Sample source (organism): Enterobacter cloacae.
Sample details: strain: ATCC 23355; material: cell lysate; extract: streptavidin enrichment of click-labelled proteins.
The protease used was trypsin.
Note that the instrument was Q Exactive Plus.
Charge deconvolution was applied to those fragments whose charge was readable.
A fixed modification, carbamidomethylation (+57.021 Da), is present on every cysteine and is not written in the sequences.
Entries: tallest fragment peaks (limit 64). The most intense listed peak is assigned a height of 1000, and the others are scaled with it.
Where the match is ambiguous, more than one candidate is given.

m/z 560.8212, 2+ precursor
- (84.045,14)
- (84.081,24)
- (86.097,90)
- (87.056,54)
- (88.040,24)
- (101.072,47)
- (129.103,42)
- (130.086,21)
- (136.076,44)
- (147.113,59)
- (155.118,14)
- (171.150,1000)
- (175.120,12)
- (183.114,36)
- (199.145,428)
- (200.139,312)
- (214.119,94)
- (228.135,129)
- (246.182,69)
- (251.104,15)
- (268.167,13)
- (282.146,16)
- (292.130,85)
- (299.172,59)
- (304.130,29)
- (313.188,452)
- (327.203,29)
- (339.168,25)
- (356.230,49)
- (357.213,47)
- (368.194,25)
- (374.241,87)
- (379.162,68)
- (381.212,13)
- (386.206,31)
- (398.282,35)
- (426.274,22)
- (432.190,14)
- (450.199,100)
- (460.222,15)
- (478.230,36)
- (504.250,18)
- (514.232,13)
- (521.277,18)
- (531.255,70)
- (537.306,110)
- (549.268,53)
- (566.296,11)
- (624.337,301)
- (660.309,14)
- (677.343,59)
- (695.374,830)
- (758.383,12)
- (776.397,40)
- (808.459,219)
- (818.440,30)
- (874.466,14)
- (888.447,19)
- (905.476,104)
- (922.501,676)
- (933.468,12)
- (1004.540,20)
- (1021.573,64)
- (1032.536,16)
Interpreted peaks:
147.113	y1 +K
246.182	y2 +V
374.241	y3 +Q
537.306	y4 +Y
624.337	y5 +S
695.374	y6 +A
808.459	y7 +I
922.501	y8 +N
1021.573	y9 +V
199.145	b2 +VV
313.188	b3 +N
426.274	b4 +I
129.103	y1-18
130.086	y1-17
356.230	y3-18
357.213	y3-17
905.476	y8-17
1004.540	y9-17
171.150	a2
200.139	internal NI-28
214.119	internal VN
228.135	internal NI
251.104	internal SY
292.130	internal YQ
299.172	internal NIA
327.203	internal VNI
379.162	internal SYQ
386.206	internal NIAS
450.199	internal ASYQ
478.230	internal SYQV
84.045	imm(Q-17)
84.081	imm(K-17)
86.097	imm(L/I)
87.056	imm(N)
101.072	imm(Q)
136.076	imm(Y)
Putative IDs:
#1 VVNIASYQVK [99%]
Modified residues: none | Chemical formula: C51H85N13O15 | Calculated mass: 1119.6288 Da | Mass error: -0.9 ppm | Share of listed intensity explained: 90% | Bond coverage: 9 of 9 | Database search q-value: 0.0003 | Protein match: Small ribosomal subunit protein uS4 (rpsD, A0A0M3F0X6) | Location: 129-138 | Protein's organism: Enterobacter cloacae | Residues whose order the peaks leave open: none